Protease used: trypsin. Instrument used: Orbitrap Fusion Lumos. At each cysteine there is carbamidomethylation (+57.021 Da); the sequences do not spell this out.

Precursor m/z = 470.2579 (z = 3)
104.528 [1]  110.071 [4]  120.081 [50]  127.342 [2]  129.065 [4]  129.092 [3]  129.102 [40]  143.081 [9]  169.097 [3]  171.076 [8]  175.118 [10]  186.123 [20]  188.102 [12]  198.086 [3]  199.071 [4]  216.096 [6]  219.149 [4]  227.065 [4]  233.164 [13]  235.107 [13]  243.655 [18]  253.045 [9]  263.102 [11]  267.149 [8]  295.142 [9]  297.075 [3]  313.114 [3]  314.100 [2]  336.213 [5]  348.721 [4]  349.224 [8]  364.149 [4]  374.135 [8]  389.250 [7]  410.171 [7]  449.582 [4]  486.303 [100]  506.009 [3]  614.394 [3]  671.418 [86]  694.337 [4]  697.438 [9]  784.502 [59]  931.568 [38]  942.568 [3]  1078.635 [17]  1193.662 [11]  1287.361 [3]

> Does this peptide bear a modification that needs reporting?
No modification to report.

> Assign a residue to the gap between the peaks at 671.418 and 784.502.
With a residue mass of 113.084, leucine or isoleucine (L/I) matches the gap of 113.084.

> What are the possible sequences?
* NTDFFIGKPTLR | 0.99

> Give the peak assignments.
120.081 (F immonium); 175.118 (y1); 186.123 (y3-H2O^2+); 188.102 (a2); 198.086 (b2-H2O); 199.071 (b2-NH3); 216.096 (b2); 235.107 (int DF-CO); 243.655 (y4^2+); 263.102 (int DF); 267.149 (int FF-CO); 295.142 (int FF); 313.114 (b3-H2O); 314.100 (b3-NH3); 336.213 (y6^2+); 364.149 (int TDF); 389.250 (y3); 410.171 (int DFF); 486.303 (y4); 614.394 (y5); 671.418 (y6); 784.502 (y7); 931.568 (y8); 1078.635 (y9); 1193.662 (y10)

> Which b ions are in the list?
b2.